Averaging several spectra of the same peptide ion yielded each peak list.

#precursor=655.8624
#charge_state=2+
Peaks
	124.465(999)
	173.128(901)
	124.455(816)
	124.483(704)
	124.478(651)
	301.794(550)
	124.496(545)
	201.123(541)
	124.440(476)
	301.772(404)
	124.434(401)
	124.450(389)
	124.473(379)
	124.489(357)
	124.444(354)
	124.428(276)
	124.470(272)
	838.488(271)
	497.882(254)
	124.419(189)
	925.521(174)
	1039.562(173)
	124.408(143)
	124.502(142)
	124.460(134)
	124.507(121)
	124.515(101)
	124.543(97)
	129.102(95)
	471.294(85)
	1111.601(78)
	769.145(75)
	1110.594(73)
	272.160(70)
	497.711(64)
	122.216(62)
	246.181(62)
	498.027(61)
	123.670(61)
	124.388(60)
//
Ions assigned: y(2) +VK (246.181); y(4) +PQ (471.294); y(8) (838.488); y(9) +S (925.521); y(10) +N (1039.562); y(11) +A (1110.594); b(2) +SL (201.123); b(3) +A (272.160); y(1)-H2O (129.102); a(2) (173.128); y(11) M+1 (1111.601)
First choice: SLANSGGPRPQVK [0.99]
Modifications: none; Elemental formula: C55H95N19O18; Calculated mass: 1309.7102 Da; Protein: DNA translocase FtsK (ftsK, P46889); Protein's organism: Escherichia coli

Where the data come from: Sample origin: Escherichia coli. Peptides were fragmented with HCD.